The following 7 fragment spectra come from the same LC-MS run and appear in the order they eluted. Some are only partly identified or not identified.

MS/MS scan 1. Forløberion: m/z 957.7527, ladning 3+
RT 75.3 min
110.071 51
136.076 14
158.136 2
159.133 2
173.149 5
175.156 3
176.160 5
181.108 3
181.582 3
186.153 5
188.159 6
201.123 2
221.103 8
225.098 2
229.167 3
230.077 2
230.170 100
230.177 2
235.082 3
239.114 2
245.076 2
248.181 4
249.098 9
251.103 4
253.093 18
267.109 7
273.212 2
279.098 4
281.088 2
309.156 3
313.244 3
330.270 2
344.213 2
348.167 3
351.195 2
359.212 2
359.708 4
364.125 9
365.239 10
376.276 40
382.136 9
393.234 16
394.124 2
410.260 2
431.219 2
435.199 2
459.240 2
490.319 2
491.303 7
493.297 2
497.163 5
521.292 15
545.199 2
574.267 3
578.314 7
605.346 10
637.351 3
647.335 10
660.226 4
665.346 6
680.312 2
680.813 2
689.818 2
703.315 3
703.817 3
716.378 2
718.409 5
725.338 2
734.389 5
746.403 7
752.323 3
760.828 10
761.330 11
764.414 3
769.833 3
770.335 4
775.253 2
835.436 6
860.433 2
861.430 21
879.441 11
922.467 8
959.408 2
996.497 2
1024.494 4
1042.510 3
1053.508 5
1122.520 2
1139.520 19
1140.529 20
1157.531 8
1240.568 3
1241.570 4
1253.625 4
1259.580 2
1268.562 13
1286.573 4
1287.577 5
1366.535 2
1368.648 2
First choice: (tmt)-YQGS(ph)VDYDEHDISMSTENDK(tmt) (confident, 99%)
Ions assigned: 376.276 y1 | 491.303 y2 | 605.346 y3 | 734.389 y4 | 835.436 y5 | 922.467 y6 | 1053.508 y7 | 1253.625 y9 | 1368.648 y10 | 393.234 b1 | 521.292 b2 | 578.314 b3 | 959.408 b6 | 1366.535 b9 | 716.378 y4-H2O | 1122.520 y8-H2O | 647.335 b4-H3PO4 | 746.403 b5-H3PO4 | 861.430 b6-H3PO4 | 1024.494 b7-H3PO4 | 1139.520 b8-H3PO4 | 1268.562 b9-H3PO4 | 703.315 b10-H3PO4^2 | 760.828 b11-H3PO4^2 | 365.239 a1 | 493.297 a2 | 201.123 IS internal | 225.098 HD-CO internal | 230.077 ND internal | 239.114 EH-CO internal | 245.076 DE internal | 249.098 EH-H2O internal | 251.103 DY-CO internal | 253.093 HD internal | 267.109 EH internal | 279.098 DY internal | 364.125 DEH-H2O internal | 382.136 DEH internal | 394.124 DYD internal | 497.163 DEHD internal | 545.199 YDEH internal | 110.071 Imm-H | 136.076 Imm-Y | 230.170 intact tag | 703.817 b10-H3PO4^2 13C | 761.330 b11-H3PO4^2 13C | 1140.529 b8-H3PO4 13C

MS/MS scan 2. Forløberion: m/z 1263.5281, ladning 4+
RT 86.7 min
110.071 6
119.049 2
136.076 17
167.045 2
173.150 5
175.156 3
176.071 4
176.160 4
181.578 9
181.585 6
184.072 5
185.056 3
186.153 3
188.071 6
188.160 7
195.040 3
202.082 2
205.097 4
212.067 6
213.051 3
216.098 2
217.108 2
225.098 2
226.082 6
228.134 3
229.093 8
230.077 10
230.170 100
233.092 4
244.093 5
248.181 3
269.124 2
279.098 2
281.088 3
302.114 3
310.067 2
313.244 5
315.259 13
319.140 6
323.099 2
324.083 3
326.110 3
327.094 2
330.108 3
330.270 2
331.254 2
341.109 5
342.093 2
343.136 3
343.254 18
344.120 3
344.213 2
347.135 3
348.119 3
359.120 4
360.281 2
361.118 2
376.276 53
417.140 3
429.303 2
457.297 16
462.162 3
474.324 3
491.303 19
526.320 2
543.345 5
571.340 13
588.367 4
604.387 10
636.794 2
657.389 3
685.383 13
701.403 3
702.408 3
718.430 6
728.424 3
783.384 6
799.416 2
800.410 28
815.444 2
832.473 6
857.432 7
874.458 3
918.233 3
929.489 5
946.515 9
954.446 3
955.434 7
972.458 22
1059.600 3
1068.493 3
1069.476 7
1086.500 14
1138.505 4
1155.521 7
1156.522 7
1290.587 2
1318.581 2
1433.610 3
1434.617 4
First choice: (tmt)-LNNNDGDNS(ph)YDNENDMINNDYNERHS(ph)GNNSYINNNLDK(tmt) (unlikely, 25%); (tmt)-LNNNDGDNS(ph)YDNENDMINNDYNERHSGNNS(ph)YINNNLDK(tmt) (unlikely, 25%); (tmt)-LNNNDGDNS(ph)YDNENDMINNDY(ph)NERHSGNNSYINNNLDK(tmt) (unlikely, 15%); (tmt)-LNNNDGDNS(ph)YDNENDMINNDYNERHSGNNSY(ph)INNNLDK(tmt) (unlikely, 10%)
The peaks do not settle the modification site.
Ions assigned (best match): 376.276 y1 | 491.303 y2 | 604.387 y3 | 718.430 y4 | 832.473 y5 | 946.515 y6 | 1059.600 y7 | 343.254 b1 | 457.297 b2 | 571.340 b3 | 685.383 b4 | 800.410 b5 | 857.432 b6 | 972.458 b7 | 1086.500 b8 | 701.403 y4-NH3 | 815.444 y5-NH3 | 929.489 y6-NH3 | 783.384 b5-NH3 | 954.446 b7-H2O | 955.434 b7-NH3 | 1068.493 b8-H2O | 1069.476 b8-NH3 | 1155.521 b9-H3PO4 | 1318.581 b10-H3PO4 | 1433.610 b11-H3PO4 | 315.259 a1 | 429.303 a2 | 543.345 a3 | 657.389 a4 | 184.072 NS-H2O internal | 202.082 NS internal | 216.098 NE-CO internal | 226.082 NE-H2O internal | 228.134 IN internal | 229.093 NN internal | 230.077 ND internal | 244.093 NE internal | 279.098 YD internal | 341.109 DNE-H2O internal | 343.136 NNN internal | 344.120 NND internal | 359.120 DNE internal | 361.118 NDM internal | 110.071 Imm-H | 136.076 Imm-Y | 230.170 intact tag | 1156.522 b9-H3PO4 13C | 1434.617 b11-H3PO4 13C

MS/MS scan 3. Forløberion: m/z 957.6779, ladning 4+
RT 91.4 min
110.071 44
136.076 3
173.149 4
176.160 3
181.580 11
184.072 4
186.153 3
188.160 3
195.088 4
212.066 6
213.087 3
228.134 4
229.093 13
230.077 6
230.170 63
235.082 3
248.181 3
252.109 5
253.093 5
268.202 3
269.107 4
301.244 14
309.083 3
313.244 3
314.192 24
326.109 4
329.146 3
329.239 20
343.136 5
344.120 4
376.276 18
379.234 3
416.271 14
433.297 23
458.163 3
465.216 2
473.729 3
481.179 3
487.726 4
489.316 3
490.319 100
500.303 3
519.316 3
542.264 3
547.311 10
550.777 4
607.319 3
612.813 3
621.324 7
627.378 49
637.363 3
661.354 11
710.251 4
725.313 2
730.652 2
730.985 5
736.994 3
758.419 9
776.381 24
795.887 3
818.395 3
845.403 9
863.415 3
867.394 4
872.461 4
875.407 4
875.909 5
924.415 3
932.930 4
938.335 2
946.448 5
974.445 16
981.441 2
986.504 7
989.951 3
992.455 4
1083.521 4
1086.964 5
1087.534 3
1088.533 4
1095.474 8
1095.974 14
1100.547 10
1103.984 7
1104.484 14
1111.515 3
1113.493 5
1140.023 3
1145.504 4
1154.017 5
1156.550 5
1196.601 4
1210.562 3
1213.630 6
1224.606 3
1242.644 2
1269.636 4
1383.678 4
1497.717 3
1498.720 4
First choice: (tmt)-VSMNDS(ph)ELS(ph)LNNHDNNNDVIINNNMHGGK(tmt) (confident, 99%)
Ions assigned: 376.276 y1 | 433.297 y2 | 490.319 y3 | 627.378 y4 | 314.192 y4^2 | 758.419 y5 | 872.461 y6 | 986.504 y7 | 1100.547 y8 | 550.777 y8^2 | 1213.630 y9 | 607.319 y9^2 | 329.239 b1 | 416.271 b2 | 547.311 b3 | 661.354 b4 | 776.381 b5 | 1083.521 y8-NH3 | 542.264 y8-NH3^2 | 1196.601 y9-NH3 | 845.403 b6-H3PO4 | 974.445 b7-H3PO4 | 1087.534 b8-H3PO4 | 301.244 a1 | 519.316 a3 | 195.088 HG internal | 228.134 LN internal | 229.093 NN internal | 230.077 ND internal | 252.109 NH internal | 253.093 HD internal | 269.107 MH internal | 329.146 NDV internal | 343.136 NNN internal | 344.120 DNN internal | 458.163 DNNN internal | 481.179 NNHD internal | 110.071 Imm-H | 230.170 intact tag

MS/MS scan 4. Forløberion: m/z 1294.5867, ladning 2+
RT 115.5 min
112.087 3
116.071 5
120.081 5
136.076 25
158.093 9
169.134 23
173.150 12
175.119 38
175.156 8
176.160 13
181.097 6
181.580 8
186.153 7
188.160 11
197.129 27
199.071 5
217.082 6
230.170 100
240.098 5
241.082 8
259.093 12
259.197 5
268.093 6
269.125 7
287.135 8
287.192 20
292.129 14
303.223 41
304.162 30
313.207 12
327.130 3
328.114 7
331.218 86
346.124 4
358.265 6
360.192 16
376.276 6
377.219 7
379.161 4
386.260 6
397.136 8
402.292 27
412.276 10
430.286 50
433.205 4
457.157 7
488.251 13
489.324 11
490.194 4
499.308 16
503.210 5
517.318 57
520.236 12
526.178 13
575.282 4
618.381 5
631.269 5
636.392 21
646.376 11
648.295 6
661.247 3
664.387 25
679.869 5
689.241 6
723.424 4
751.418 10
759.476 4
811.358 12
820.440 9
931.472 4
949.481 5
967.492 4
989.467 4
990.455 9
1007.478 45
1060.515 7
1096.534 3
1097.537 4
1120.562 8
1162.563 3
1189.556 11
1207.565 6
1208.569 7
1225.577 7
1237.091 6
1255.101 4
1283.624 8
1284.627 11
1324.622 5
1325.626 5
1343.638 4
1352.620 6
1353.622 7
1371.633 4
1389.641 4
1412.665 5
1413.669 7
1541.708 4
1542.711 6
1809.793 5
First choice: (tmt)-TVSFSS(ph)EEEYIPVYQSEER (probable, 90%); (tmt)-TVSFSSEEEY(ph)IPVYQSEER (unlikely, 5%)
The peaks do not settle the modification site.
Ions assigned (best match): 175.119 y1 | 304.162 y2 | 433.205 y3 | 520.236 y4 | 648.295 y5 | 811.358 y6 | 1007.478 y8 | 1120.562 y9 | 1283.624 y10 | 1412.665 y11 | 1541.708 y12 | 331.218 b1 | 430.286 b2 | 517.318 b3 | 664.387 b4 | 751.418 b5 | 158.093 y1-NH3 | 287.135 y2-NH3 | 503.210 y4-NH3 | 631.269 y5-NH3 | 989.467 y8-H2O | 990.455 y8-NH3 | 412.276 b2-H2O | 499.308 b3-H2O | 646.376 b4-H2O | 820.440 b6-H3PO4 | 949.481 b7-H3PO4 | 1207.565 b9-H3PO4 | 303.223 a1 | 402.292 a2 | 489.324 a3 | 636.392 a4 | 723.424 a5 | 169.134 PV-CO internal | 197.129 PV internal | 199.071 SE-H2O internal | 217.082 SE internal | 241.082 EE-H2O internal | 259.093 EE internal | 292.129 YQ internal | 328.114 SEE-H2O internal | 346.124 SEE internal | 360.192 PVY internal | 379.161 YQS internal | 488.251 PVYQ internal | 575.282 PVYQS internal | 112.087 Imm-R-NH3 | 120.081 Imm-F | 136.076 Imm-Y | 230.170 intact tag | 1208.569 b9-H3PO4 13C | 1284.627 y10 13C | 1413.669 y11 13C | 1542.711 y12 13C

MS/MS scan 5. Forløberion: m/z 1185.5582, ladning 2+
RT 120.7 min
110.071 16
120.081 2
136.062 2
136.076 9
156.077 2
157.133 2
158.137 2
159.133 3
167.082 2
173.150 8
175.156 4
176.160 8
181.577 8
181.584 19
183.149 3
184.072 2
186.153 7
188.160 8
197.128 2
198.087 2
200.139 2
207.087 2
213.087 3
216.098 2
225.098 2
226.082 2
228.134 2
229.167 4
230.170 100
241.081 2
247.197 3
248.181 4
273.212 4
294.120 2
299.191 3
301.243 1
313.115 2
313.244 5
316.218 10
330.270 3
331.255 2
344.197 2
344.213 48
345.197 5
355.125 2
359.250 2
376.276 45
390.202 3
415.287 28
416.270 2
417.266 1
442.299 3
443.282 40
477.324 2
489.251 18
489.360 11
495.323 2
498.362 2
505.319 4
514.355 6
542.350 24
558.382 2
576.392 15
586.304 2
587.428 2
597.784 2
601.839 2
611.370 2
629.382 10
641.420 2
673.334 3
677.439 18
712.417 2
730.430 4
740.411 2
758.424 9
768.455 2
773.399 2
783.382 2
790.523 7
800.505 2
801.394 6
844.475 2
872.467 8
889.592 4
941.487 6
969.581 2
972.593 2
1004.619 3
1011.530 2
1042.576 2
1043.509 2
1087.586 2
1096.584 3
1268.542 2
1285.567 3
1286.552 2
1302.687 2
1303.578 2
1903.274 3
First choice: (tmt)-NVVSENS(ph)C(cam)S(ph)DVITSLK(tmt) (confident, 99%)
Ions assigned: 376.276 y1 | 489.360 y2 | 576.392 y3 | 677.439 y4 | 790.523 y5 | 889.592 y6 | 1004.619 y7 | 344.213 b1 | 443.282 b2 | 542.350 b3 | 629.382 b4 | 758.424 b5 | 872.467 b6 | 359.250 y1-NH3 | 558.382 y3-H2O | 611.370 b4-H2O | 740.411 b5-H2O | 941.487 b7-H3PO4 | 316.218 a1 | 415.287 a2 | 514.355 a3 | 730.430 a5 | 844.475 a6 | 230.170 intact tag

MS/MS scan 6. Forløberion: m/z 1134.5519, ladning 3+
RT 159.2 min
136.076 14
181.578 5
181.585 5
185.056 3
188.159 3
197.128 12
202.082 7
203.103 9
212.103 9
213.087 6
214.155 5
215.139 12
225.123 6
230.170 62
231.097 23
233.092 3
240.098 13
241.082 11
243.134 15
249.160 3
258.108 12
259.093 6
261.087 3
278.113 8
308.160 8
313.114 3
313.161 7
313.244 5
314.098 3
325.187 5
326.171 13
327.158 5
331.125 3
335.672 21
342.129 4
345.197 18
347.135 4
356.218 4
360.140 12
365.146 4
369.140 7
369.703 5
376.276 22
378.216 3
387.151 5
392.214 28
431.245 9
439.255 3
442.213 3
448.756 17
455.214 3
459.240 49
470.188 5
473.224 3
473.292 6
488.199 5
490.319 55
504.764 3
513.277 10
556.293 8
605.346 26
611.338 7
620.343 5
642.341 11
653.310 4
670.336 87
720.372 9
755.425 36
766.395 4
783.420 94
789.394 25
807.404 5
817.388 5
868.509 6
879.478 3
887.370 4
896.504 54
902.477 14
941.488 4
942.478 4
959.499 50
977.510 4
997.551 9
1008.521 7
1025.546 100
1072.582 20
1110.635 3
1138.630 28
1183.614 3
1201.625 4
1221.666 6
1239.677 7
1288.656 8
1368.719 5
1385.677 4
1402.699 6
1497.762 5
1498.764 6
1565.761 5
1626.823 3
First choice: (tmt)-DNPNILEITEEQIYNSELGIS(ph)DDNK(tmt) (confident, 99%)
Ions assigned: 376.276 y1 | 490.319 y2 | 605.346 y3 | 720.372 y4 | 887.370 y5 | 345.197 b1 | 459.240 b2 | 556.293 b3 | 670.336 b4 | 783.420 b5 | 896.504 b6 | 1025.546 b7 | 1138.630 b8 | 1239.677 b9 | 1368.719 b10 | 1497.762 b11 | 473.292 y2-NH3 | 789.394 y5-H3PO4 | 902.477 y6-H3PO4 | 959.499 y7-H3PO4 | 1072.582 y8-H3PO4 | 1201.625 y9-H3PO4 | 1288.656 y10-H3PO4 | 1402.699 y11-H3PO4 | 1565.761 y12-H3PO4 | 442.213 b2-NH3 | 653.310 b4-NH3 | 766.395 b5-NH3 | 879.478 b6-NH3 | 1008.521 b7-NH3 | 1221.666 b9-H2O | 431.245 a2 | 642.341 a4 | 755.425 a5 | 868.509 a6 | 997.551 a7 | 1110.635 a8 | 197.128 IT-H2O internal | 202.082 NS internal | 203.103 TE-CO internal | 212.103 NP internal | 213.087 TE-H2O internal | 215.139 IT internal | 225.123 LE-H2O internal | 231.097 TE internal | 240.098 EQ-H2O internal | 241.082 EE-H2O internal | 243.134 LE internal | 258.108 EQ internal | 259.093 EE internal | 278.113 YN internal | 313.114 NSE-H2O internal | 325.187 PNI internal | 331.125 NSE internal | 342.129 TEE-H2O internal | 347.135 YNS-H2O internal | 356.218 ILE internal | 360.140 TEE internal | 365.146 YNS internal | 369.140 EEQ-H2O internal | 387.151 EEQ internal | 473.224 EITE internal | 488.199 TEEQ internal | 136.076 Imm-Y | 230.170 intact tag | 1498.764 b11 13C

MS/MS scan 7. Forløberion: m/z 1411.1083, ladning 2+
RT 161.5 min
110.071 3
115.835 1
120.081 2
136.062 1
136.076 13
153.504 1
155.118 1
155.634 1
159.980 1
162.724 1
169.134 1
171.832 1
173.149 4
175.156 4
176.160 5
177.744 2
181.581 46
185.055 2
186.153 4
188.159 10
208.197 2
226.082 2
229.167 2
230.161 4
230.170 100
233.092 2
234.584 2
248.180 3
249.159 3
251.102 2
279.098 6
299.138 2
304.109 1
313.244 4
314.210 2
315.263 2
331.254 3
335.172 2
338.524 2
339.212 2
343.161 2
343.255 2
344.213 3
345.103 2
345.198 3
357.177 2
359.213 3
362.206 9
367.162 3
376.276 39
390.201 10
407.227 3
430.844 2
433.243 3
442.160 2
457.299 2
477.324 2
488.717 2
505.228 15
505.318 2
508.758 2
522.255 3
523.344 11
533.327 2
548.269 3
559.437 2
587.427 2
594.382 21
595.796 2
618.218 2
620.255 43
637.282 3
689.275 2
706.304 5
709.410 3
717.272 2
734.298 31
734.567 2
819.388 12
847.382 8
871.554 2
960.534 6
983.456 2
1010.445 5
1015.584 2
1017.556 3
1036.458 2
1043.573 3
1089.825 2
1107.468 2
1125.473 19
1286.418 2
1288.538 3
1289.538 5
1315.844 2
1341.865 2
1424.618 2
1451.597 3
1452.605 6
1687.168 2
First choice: (tmt)-C(cam)DDNIYDYYIT(ph)SS(ph)IDAFK(tmt) (unlikely, 30%); (tmt)-C(cam)DDNIYDYYIT(ph)S(ph)SIDAFK(tmt) (unlikely, 30%); (tmt)-C(cam)DDNIYDYYITS(ph)S(ph)IDAFK(tmt) (unlikely, 25%)
The peaks do not settle the modification site.
Ions assigned (best match): 376.276 y1 | 523.344 y2 | 594.382 y3 | 709.410 y4 | 390.201 b1 | 505.228 b2 | 620.255 b3 | 734.298 b4 | 847.382 b5 | 1010.445 b6 | 1125.473 b7 | 1288.538 b8 | 1451.597 b9 | 717.272 b4-NH3 | 1107.468 b7-H2O | 362.206 a1 | 706.304 a4 | 819.388 a5 | 251.102 YD-CO internal | 279.098 YD internal | 343.161 DNI internal | 345.103 DDN internal | 442.160 YDY internal | 120.081 Imm-F | 136.076 Imm-Y | 230.170 intact tag | 1289.538 b8 13C

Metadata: This sample is of Plasmodium falciparum 3D7 origin. Saponin-lysed schizont pellets, urea lysis, LysC/trypsin digestion, TMT10plex labelling and pooling, SMOAC (TiO2 then Fe-NTA) phosphopeptide enrichment, basic reversed-phase fractionation; Orbitrap Eclipse with HCD MS2 or SPS-MS3 acquisition. Sample details: strain: 3D7 DiCre PP7-HA:loxP; material: schizonts (saponin-lysed parasite pellet); medium: RPMI 1640 with Albumax II in human erythrocytes; extract: SMOAC phosphopeptide enrichment, basic reversed-phase fractionation; tmt channels: vehicle (DMSO) vs rapamycin-induced PP7 disruption, 5 each; fraction: fraction 4. Proteins were proteolysed with trypsin. Spectra were recorded on Orbitrap Eclipse using HCD fragmentation.